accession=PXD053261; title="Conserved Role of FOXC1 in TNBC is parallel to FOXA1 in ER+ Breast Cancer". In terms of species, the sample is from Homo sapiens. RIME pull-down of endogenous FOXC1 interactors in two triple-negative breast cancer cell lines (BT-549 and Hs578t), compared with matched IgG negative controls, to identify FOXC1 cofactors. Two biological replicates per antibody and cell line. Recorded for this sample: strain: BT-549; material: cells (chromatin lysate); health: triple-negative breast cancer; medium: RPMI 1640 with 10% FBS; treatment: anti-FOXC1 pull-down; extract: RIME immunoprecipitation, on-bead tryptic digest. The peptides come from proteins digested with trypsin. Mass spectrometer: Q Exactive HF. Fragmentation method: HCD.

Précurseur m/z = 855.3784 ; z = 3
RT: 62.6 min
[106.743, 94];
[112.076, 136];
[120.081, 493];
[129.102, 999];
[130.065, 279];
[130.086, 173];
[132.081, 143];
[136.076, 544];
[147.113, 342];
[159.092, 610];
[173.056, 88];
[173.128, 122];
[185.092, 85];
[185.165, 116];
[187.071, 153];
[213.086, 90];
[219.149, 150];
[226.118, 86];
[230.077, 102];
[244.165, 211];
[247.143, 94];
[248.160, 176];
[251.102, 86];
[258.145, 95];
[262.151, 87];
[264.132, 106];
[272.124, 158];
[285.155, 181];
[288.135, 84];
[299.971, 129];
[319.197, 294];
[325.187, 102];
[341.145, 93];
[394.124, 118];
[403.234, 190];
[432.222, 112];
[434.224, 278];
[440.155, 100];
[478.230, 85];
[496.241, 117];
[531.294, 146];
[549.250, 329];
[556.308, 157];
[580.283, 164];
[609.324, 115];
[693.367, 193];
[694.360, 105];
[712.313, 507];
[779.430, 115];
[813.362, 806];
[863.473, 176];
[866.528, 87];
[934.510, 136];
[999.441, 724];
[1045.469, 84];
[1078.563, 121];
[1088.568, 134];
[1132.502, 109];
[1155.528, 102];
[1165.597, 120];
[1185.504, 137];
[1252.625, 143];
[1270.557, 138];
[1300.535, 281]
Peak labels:
m/z 129.10: y1-H2O+
m/z 813.36: y7+
m/z 999.44: y8+
m/z 159.09: imm W
m/z 136.08: imm Y
m/z 712.31: y6+
m/z 120.08: imm F
m/z 147.11: y1+
m/z 549.25: y5+
m/z 319.20: y3+
m/z 1300.54: y11+
m/z 434.22: y4+
m/z 403.23: b3+
m/z 285.16: int K(fo)Q
m/z 248.16: y2+
m/z 130.09: y1-NH3+
m/z 272.12: int GVD
m/z 187.07: int GE
m/z 219.15: a2+
m/z 531.29: b4+
m/z 1185.50: y10+
m/z 394.12: int YDD
m/z 432.22: int FK(fo)Q
m/z 694.36: b5+
m/z 230.08: int ND
m/z 247.14: b2+
m/z 173.06: int DG
m/z 288.14: int WT
Possible identities: {"VFK(fo)QYANDNGVDGEWTYDDATK": "90%"}
Intensity explained: 65%
Backbone bonds with an ion: 14 of 21
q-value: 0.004
Species: Streptococcus sp.
Observed mass: 2563.113 Da